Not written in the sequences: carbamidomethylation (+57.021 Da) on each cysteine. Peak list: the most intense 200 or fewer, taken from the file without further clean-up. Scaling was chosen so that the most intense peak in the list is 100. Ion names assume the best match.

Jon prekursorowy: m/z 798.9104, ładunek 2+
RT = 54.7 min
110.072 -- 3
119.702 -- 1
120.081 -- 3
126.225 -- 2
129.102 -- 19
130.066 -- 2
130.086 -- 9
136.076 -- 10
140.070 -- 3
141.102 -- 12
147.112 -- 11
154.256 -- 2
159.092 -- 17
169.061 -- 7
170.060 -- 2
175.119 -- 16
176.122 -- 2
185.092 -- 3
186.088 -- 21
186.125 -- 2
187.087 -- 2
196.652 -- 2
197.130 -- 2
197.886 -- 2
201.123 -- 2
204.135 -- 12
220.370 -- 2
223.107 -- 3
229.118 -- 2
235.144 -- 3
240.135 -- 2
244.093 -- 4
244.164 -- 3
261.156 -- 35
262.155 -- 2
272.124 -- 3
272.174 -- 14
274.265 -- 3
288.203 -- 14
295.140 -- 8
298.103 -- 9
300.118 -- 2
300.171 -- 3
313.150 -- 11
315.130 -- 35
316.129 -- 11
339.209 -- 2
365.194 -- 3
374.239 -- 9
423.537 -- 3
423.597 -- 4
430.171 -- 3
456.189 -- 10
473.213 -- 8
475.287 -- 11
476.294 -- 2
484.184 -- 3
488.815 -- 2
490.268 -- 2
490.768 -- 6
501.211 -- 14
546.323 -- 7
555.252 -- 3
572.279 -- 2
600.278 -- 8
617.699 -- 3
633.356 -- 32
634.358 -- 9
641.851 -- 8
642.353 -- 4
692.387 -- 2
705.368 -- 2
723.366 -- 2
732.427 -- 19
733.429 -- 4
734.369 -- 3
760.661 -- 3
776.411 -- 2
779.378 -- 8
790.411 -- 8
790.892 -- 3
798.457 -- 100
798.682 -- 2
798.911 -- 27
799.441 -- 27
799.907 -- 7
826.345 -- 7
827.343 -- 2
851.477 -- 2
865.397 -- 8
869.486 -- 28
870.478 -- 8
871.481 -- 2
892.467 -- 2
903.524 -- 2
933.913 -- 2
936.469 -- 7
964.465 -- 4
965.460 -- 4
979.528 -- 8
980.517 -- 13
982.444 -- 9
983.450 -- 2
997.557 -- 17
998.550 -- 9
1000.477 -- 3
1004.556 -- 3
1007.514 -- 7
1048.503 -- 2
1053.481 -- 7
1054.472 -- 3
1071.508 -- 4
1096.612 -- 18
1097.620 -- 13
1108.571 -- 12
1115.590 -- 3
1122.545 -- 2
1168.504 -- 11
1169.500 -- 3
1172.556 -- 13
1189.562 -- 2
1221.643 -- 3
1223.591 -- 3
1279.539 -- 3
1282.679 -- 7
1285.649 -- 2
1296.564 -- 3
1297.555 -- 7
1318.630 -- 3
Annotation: [(147.112, "y1"), (204.135, "y2"), (261.156, "y3"), (374.239, "y4"), (475.287, "y5"), (546.323, "y6"), (633.356, "y7"), (732.427, "y8"), (869.486, "y9"), (997.557, "y10"), (1096.612, "y11"), (1282.679, "y12"), (641.851, "y12++"), (186.088, "b2"), (315.130, "b3"), (501.211, "b4"), (600.278, "b5"), (865.397, "b7"), (964.465, "b8"), (1122.545, "b10"), (1223.591, "b11"), (129.102, "y1-H2O"), (130.086, "y1-NH3"), (186.125, "y2-H2O"), (851.477, "y9-H2O"), (979.528, "y10-H2O"), (980.517, "y10-NH3"), (490.268, "y10-H2O++"), (490.768, "y10-NH3++"), (169.061, "b2-NH3"), (298.103, "b3-NH3"), (484.184, "b4-NH3"), (473.213, "a4"), (936.469, "a8"), (790.411, "p-NH3++"), (798.911, "p++"), (244.093, "internal NE"), (316.129, "internal EW"), (365.194, "internal VQH"), (430.171, "internal NEW"), (110.072, "Imm-H"), (159.092, "Imm-W"), (476.294, "y5 M+1"), (634.358, "y7 M+1"), (642.353, "y12++ M+1"), (733.429, "y8 M+1"), (965.460, "b8 M+1"), (1097.620, "y11 M+1")]
ID: ANEWVQHVSATLGGK
Posterior probability: 99%
Competing matches: -
Chemical formula: C70H109N21O22
Calculated mass: 1595.8056 Da
Precursor mass error: +0.4 ppm
Intensity explained: 52%
Bond coverage: 13 of 14
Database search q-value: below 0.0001
Protein: Alanine--tRNA ligase, cytoplasmic (AlaRS, Q9VLM8)
Observed mass: 1595.806 Da
Looks chimeric with: LWQDAGVQECFSR (2+, m/z 798.37): y1 175.119, b2 300.171, y8 982.444, y9 1053.481, y10 1168.504, y11 1296.564

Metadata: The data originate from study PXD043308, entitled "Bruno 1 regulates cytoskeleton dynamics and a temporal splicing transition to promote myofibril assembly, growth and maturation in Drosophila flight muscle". Organism: Drosophila melanogaster. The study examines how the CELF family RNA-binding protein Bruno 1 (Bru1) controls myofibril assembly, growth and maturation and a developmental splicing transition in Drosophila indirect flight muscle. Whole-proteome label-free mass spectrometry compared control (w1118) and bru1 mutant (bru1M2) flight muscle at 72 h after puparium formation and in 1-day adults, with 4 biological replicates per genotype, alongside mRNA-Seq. Experimental condition: material: flight muscle. Enzyme: trypsin. Instrument: Q Exactive HF, HCD.